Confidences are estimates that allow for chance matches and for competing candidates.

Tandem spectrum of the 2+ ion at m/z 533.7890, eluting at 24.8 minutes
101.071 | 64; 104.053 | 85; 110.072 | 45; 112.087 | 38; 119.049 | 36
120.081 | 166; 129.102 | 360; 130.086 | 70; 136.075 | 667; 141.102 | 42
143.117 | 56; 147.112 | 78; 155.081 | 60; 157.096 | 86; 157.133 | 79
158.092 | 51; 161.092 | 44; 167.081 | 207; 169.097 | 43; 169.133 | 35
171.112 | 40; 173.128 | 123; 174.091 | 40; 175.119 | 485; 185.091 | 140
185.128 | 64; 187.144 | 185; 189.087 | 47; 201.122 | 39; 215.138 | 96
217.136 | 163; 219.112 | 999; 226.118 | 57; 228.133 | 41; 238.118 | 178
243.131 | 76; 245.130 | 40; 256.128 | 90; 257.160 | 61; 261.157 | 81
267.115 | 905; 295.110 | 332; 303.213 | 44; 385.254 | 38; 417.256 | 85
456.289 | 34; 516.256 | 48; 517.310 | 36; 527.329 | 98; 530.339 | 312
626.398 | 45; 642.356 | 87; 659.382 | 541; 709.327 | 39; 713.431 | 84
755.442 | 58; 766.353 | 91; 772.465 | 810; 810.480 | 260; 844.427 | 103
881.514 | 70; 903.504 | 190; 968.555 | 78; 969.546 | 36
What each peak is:
175.12,y1 +R
303.21,y2 +K
417.26,y3 +N
530.34,y4 +L
659.38,y5 +E
772.47,y6 +I
903.50,y7 +M
295.11,b2 +YM
158.09,y1-NH3
257.16,y4-NH3^2+
642.36,y5-NH3
755.44,y6-NH3
267.12,a2
215.14,int(IE-CO)
217.14,int(MI-CO)
228.13,int(LN)
243.13,int(IE)
245.13,int(MI)
104.05,imm M
112.09,imm R-NH3
136.08,imm Y
Leading candidate: YMIELNKR (confidence 99%)
PTMs: none
Elemental formula: C47H79N13O13S
Intensity explained: 53%
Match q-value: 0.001
Protein match: fructose-bisphosphatase (PCOR1329_LOCUS48427, A0ABN9UGV3)
Order not fixed by the main ion series: none

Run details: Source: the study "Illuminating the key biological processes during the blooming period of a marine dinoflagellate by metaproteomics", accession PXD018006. Origin (species): Prorocentrum donghaiense. The sample was digested using trypsin. The instrument was Q Exactive HF, and the fragmentation method was HCD.